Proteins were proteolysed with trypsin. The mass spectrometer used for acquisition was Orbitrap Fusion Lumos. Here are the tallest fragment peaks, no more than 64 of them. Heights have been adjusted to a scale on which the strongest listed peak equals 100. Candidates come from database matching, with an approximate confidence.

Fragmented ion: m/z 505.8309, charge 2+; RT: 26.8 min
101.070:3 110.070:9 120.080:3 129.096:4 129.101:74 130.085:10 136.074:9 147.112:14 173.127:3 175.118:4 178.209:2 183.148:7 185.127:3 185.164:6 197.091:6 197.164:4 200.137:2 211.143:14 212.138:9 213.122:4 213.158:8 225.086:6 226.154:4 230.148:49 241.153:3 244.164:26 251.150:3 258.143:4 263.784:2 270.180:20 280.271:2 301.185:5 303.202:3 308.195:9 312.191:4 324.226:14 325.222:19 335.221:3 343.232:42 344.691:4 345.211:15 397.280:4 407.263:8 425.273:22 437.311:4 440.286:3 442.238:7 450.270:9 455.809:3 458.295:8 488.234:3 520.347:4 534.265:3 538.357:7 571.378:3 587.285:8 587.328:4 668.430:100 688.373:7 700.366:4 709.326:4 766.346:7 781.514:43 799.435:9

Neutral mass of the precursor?
By the relation M = (m/z − 1.00728) × 2, M is 1009.647 Da.

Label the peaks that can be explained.
147.112 is y1 +K | 244.164 is y2 +P | 345.211 is y3 +T | 458.295 is y4 +I | 571.378 is y5 +I | 668.430 is y6 +P | 781.514 is y7 +L | 230.148 is b2 +TK | 343.232 is b3 +L | 440.286 is b4 +P | 129.101 is y1-H2O | 130.085 is y1-NH3 | 226.154 is y2-H2O | 212.138 is b2-H2O | 213.122 is b2-NH3 | 325.222 is b3-H2O | 183.148 is int LP-CO | 211.143 is int LP | 312.191 is int ITP | 324.226 is int LPI | 425.273 is int PIIT | 437.311 is int LPII

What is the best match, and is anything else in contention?
TKLPIITPK, near certain, 99%

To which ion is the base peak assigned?
The ion y6 accounts for m/z 668.430: the last 6 residues (PIITPK), charge 1+.

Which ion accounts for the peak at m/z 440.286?
At m/z 440.286: b4, corresponding to the first 4 residues (TKLP), charge 1+.

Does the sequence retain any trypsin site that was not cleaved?
Uncut after K2; total 1.

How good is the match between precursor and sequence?
From the calculated m/z, 505.8341, an error of -6.2 ppm follows.